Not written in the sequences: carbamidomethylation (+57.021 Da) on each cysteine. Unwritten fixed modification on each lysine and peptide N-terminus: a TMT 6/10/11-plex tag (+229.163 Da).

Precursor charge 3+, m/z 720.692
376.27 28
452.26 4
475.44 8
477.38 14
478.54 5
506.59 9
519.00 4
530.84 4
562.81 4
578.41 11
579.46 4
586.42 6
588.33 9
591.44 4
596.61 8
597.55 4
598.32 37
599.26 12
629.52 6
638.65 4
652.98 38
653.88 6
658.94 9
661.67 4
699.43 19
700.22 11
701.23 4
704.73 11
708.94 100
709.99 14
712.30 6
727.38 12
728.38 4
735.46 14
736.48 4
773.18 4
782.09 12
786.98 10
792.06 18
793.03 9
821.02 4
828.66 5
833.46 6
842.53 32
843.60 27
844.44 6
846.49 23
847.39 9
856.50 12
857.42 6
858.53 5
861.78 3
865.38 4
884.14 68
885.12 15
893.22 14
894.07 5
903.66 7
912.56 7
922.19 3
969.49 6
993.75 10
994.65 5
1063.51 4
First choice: ENILFGCQLEEPYYR (0.99)
Modifications: only the fixed ones; Backbone bonds with an ion: 10 of 14; Species: Homo sapiens; Precursor neutral mass: 2159.054 Da
Fragment annotation: 652.98 b9^2+ | 598.32 y4 | 846.49 b5 | 699.43 b4 | 727.38 y5 | 599.26 y4 13C | 782.09 b11^2+ | 856.50 y6 | 993.75 b14^2+ | 847.39 b5 13C | 596.61 b8^2+ | 629.52 y9^2+ | 586.42 b3 | 857.42 y6 13C | 969.49 y7 | 728.38 y5 13C | 1063.51 b7

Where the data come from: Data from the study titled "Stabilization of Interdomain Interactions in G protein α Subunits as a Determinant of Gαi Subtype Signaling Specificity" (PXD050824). The sample material stems from Homo sapiens. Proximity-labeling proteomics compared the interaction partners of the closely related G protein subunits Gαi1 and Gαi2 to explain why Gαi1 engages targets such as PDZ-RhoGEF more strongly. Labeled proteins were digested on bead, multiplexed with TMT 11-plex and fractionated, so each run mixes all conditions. The digest was prepared with trypsin. MS instrument: Orbitrap Fusion | fragmentation: CID. MS2 resolution: low (0.5 m/z tolerance).